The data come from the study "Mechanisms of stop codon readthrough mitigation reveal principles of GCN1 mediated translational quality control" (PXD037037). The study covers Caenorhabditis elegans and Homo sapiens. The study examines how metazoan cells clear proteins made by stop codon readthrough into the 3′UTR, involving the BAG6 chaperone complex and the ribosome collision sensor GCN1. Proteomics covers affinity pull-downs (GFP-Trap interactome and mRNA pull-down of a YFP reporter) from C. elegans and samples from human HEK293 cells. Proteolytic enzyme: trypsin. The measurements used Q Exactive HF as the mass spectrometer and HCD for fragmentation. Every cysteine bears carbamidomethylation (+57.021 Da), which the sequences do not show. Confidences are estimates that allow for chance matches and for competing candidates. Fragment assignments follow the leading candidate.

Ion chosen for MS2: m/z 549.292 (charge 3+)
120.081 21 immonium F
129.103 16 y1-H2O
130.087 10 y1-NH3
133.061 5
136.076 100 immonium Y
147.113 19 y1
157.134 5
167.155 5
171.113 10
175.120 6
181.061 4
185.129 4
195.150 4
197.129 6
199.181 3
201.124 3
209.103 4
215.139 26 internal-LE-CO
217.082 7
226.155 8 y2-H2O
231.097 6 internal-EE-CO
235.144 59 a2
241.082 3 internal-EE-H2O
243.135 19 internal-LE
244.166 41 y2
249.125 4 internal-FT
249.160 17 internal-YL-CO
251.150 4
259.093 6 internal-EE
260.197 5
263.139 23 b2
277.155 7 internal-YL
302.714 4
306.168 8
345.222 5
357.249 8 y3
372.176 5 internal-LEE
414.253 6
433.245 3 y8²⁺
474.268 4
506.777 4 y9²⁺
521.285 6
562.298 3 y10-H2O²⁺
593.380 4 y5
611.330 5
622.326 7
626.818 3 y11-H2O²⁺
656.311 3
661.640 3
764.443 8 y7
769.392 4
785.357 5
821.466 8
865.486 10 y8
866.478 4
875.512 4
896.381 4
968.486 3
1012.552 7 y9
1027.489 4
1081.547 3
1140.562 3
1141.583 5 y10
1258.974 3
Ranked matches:
1. VYLEEFTGNHVLPK | 99%
Modified residues: none
Elemental formula: C77H116N18O22
Calculated mass: 1644.8512 Da
Matched intensity: 72%
Bonds covered: 9 of 13
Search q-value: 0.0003
From protein: Flavin-containing monooxygenase (fmo-1, G5EDP6)
Protein positions: 392-405
Organism: Caenorhabditis elegans